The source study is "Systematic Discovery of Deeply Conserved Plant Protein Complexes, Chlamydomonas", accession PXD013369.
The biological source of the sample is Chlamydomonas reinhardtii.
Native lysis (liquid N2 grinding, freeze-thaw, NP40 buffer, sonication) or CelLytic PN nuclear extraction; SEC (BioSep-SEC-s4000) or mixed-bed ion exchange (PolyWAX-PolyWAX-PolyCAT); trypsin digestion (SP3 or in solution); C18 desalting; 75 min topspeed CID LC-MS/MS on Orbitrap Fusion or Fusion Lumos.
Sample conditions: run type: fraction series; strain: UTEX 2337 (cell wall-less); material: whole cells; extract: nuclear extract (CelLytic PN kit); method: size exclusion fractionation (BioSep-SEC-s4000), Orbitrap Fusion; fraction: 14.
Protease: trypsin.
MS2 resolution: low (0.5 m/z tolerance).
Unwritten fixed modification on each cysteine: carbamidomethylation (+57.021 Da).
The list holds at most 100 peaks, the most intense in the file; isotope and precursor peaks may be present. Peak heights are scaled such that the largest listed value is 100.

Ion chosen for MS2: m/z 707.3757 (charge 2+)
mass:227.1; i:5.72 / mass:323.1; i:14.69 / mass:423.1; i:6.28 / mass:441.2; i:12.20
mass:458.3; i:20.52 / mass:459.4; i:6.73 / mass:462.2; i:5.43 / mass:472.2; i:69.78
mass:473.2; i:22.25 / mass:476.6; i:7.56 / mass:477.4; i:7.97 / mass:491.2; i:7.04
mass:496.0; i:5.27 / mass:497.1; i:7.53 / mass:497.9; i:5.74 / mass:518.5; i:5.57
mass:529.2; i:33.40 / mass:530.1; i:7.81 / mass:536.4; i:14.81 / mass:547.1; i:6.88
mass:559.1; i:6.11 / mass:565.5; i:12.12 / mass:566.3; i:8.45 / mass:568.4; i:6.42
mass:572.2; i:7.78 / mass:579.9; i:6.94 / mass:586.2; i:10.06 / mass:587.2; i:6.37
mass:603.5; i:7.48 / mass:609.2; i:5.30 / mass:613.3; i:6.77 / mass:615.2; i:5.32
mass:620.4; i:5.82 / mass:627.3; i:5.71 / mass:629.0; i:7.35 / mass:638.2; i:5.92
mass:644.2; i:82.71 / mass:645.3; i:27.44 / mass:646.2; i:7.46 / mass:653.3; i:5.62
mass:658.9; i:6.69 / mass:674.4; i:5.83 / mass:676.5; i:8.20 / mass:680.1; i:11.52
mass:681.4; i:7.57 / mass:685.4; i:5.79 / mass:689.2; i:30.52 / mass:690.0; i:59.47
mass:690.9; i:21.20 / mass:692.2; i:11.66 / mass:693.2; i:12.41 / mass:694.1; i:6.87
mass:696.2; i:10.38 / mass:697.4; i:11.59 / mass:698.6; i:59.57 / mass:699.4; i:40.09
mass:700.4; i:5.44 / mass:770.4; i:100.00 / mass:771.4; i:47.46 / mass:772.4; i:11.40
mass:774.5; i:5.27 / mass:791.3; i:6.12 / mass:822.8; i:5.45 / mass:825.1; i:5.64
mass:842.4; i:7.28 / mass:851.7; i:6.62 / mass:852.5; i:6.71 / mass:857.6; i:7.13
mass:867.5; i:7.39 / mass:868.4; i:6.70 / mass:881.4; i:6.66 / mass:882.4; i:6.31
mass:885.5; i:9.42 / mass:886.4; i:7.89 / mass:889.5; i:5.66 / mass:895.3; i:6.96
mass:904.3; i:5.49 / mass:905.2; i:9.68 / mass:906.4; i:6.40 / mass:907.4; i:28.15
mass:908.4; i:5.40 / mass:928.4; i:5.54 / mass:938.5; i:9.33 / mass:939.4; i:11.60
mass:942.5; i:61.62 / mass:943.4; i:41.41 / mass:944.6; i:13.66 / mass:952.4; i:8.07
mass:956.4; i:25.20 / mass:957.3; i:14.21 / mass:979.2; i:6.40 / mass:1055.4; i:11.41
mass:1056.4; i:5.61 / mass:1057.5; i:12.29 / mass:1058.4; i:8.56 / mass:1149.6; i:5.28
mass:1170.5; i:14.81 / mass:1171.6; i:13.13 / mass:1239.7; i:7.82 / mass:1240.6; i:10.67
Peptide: SRLDGDAGLAPSVR - very high, 99%
Chemical formula: C58H100N20O21; Calculated mass: 1412.7372 Da; Precursor error: -0.2 ppm; Matched intensity: 54%; Bond coverage: 8 of 13; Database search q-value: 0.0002; Species: Chlamydomonas reinhardtii; Residues whose order the peaks leave open: S1-R2, G8-A10, P11-V13
Annotated peaks: 227.1: b2-NH3; 441.2: y4-NH3; 458.3: y4; 459.4: y4 isotope; 472.2: b4; 473.2: b4 isotope; 529.2: b5 or y5; 627.3: b6-NH3; 644.2: b6; 645.3: b6 isotope; 698.6: p-H2O++; 699.4: y7; 700.4: y7 isotope; 770.4: y8; 771.4: y8 isotope; 885.5: y9; 928.4: a10; 938.5: b10-H2O; 939.4: b10-NH3; 942.5: y10; 943.4: y10 isotope; 956.4: b10; 957.3: b10 isotope; 1057.5: y11; 1058.4: y11 isotope; 1170.5: y12; 1171.6: y12 isotope; 1239.7: b13